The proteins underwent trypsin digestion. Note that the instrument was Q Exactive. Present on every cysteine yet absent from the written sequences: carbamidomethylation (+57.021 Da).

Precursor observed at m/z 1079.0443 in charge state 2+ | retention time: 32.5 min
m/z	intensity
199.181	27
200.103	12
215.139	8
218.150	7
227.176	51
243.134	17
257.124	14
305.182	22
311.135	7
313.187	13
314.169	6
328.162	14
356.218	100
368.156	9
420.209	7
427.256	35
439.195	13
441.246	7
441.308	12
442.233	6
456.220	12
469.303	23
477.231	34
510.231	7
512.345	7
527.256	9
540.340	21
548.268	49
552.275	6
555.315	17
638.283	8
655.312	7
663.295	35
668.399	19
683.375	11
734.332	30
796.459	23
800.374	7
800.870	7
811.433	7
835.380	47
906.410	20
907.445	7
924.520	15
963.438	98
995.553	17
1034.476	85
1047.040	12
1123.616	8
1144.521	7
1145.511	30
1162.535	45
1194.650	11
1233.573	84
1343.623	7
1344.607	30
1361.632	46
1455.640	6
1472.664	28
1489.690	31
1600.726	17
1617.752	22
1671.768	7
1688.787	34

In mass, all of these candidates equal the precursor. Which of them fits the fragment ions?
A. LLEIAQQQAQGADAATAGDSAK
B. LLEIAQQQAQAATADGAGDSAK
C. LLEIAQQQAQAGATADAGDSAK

Chosen: C (LLEIAQQQAQAGATADAGDSAK). Number of matched b and y ions: 22 for A, 23 for B and 27 for C.

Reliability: secure, 99%
Peaks accounted for: a2+ at 199.181; int(AQ) at 200.103; int(LE-CO) at 215.139; y2+ at 218.150; b2+ at 227.176; int(LE) at 243.134; int(QQ) at 257.124; y3+ at 305.182; int(IAQ) at 313.187; int(EIA) at 314.169; int(AQQ) at 328.162; b3+ at 356.218; y4+ at 420.209; int(LEIA) at 427.256; int(IAQQ) at 441.246; a4+ at 441.308; int(EIAQ) at 442.233; int(AQQQ) at 456.220; b4+ at 469.303; y5+ at 477.231; a5+ at 512.345; b5+ at 540.340; y6+ at 548.268; y7+ at 663.295; b6+ at 668.399; y8+ at 734.332; b7+ at 796.459; y17-H2O++ at 800.374; y17-NH3++ at 800.870; y9+ at 835.380; y10+ at 906.410; b8+ at 924.520; y11+ at 963.438; b9+ at 995.553; y12+ at 1034.476; b10+ at 1123.616; y13-H2O+ at 1144.521; y13-NH3+ at 1145.511; y13+ at 1162.535; b11+ at 1194.650; y14+ at 1233.573; y15-H2O+ at 1343.623; y15-NH3+ at 1344.607; y15+ at 1361.632; y16-NH3+ at 1472.664; y16+ at 1489.690; y17-NH3+ at 1600.726; y17+ at 1617.752; y18-NH3+ at 1671.768; y18+ at 1688.787